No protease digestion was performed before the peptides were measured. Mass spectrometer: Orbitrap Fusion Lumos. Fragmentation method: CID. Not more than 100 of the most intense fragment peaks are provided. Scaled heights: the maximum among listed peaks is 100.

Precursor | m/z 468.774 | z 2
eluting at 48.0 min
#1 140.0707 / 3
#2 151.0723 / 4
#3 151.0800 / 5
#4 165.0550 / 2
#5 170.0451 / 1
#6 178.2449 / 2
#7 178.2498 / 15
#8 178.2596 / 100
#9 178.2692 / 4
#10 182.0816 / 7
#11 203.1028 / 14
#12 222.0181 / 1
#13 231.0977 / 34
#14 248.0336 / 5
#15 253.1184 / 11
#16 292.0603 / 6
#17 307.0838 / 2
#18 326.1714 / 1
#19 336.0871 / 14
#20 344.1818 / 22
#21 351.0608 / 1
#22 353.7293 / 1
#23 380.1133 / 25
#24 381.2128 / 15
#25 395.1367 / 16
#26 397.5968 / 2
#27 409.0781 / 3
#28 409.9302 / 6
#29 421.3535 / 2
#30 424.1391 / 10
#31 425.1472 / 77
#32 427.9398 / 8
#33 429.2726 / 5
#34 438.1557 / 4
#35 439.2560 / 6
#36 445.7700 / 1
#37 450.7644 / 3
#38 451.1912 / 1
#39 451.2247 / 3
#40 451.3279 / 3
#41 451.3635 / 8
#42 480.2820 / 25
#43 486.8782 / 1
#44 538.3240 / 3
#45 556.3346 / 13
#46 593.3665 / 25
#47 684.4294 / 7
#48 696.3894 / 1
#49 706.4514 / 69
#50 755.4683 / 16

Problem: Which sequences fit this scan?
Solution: TELLVKAY 99%

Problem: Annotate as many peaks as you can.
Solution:
706.4514 → y6
231.0977 → b2
480.2820 → y4
593.3665 → y5
344.1818 → b3
755.4683 → b7
381.2128 → y3
203.1028 → a2
556.3346 → b5
253.1184 → y2
684.4294 → b6
182.0816 → y1
439.2560 → b4-H2O
538.3240 → b5-H2O
326.1714 → b3-H2O
353.7293 → y6²⁺

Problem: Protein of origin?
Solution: Sphingosine-1-phosphate lyase 1 (SGPL1, O95470), residues 157 to 164.

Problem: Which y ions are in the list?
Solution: y1, y2, y3, y4, y5 and y6.

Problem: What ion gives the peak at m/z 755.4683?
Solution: The ion b7 gives the peak at m/z 755.4683; it corresponds to the first 7 residues (TELLVKA), charge 1+.

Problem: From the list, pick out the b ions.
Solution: b2, b3, b5, b6 and b7.